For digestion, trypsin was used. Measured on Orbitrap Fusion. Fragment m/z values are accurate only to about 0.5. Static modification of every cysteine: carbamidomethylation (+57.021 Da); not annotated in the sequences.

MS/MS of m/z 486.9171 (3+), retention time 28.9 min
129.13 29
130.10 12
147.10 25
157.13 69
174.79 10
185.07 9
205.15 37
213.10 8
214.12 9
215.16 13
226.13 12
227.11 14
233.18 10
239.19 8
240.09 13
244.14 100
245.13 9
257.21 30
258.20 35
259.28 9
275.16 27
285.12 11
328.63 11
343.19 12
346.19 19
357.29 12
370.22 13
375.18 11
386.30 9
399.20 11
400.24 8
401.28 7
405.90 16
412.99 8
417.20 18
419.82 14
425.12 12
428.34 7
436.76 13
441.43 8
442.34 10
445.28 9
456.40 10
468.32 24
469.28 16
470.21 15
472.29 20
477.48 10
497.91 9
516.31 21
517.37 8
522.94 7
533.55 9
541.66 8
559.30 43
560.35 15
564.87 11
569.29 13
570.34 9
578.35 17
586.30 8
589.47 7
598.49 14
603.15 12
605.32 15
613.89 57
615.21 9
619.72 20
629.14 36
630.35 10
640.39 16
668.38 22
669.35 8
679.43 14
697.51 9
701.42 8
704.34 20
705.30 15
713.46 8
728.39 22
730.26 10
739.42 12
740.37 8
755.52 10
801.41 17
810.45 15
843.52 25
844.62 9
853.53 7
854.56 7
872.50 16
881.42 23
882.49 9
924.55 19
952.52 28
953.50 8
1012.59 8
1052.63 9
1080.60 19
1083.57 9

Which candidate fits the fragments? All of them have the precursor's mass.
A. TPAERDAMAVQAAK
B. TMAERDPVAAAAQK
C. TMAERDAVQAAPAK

B, i.e. TMAERDPVAAAAQK. Matched ions (b and y): 10 for A, 15 for B and 10 for C.

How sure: 0.99
Labelled peaks: 129.13: y1-H2O, 147.10: y1, 205.15: a2, 233.18: b2, 257.21: y2-H2O, 275.16: y2, 346.19: y3, 399.20: y4-H2O, 417.20: y4, 559.30: y6, 560.35: y6 M+1, 578.35: y11^2+, 613.89: y12^2+, 679.43: y13^2+, 704.34: b6, 755.52: y8, 801.41: b7, 853.53: y9-NH3